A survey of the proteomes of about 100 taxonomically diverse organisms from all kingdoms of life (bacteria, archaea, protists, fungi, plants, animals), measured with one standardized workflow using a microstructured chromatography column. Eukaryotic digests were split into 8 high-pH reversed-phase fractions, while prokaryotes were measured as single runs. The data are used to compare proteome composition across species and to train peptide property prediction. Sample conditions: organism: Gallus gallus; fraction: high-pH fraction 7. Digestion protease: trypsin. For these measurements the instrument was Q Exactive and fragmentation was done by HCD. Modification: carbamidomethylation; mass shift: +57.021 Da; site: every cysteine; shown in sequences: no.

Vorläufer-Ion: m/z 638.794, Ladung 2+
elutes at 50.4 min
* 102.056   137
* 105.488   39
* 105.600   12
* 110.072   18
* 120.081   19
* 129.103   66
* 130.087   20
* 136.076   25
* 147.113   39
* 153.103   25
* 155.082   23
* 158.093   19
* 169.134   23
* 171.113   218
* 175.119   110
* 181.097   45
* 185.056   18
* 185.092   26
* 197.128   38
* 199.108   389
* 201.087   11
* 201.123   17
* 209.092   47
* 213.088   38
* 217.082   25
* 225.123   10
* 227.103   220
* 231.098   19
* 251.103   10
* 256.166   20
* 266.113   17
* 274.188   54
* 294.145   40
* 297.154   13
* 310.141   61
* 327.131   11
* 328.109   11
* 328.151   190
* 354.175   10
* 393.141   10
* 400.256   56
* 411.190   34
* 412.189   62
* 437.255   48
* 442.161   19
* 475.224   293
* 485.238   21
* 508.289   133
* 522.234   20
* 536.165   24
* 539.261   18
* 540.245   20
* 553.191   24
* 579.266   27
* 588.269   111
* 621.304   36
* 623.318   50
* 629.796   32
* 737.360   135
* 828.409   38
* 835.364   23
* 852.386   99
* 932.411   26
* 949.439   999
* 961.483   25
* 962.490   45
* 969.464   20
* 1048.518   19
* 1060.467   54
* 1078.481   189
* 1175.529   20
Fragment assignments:
* 175.119 = y1 +R
* 274.188 = y2 +V
* 437.255 = y3 +Y
* 508.289 = y4 +A
* 623.318 = y5 +D
* 737.360 = y6 +N
* 852.386 = y7 +D
* 949.439 = y8 +P
* 475.224 = y8++
* 1078.481 = y9 +E
* 1175.529 = y10 +P
* 588.269 = y10++
* 199.108 = b2 +TP
* 328.151 = b3 +E
* 158.093 = y1-NH3
* 835.364 = y7-NH3
* 932.411 = y8-NH3
* 1060.467 = y9-H2O
* 579.266 = y10-H2O++
* 181.097 = b2-H2O
* 310.141 = b3-H2O
* 171.113 = a2
* 629.796 = precursor-H2O++
* 185.092 = int. PD-CO
* 209.092 = int. PE-H2O
* 213.088 = int. PD
* 227.103 = int. PE
* 327.131 = int. PDN
* 442.161 = int. PDND
* 102.056 = immonium E
* 136.076 = immonium Y
Ranking:
* TPEPDNDAYVR	firm
Mods: none | Elemental formula: C54H81N15O21 | Share of listed intensity explained: 79% | Bond coverage: 10 of 10 | Neutral mass: 1275.573 Da | Residues the ladder does not order: none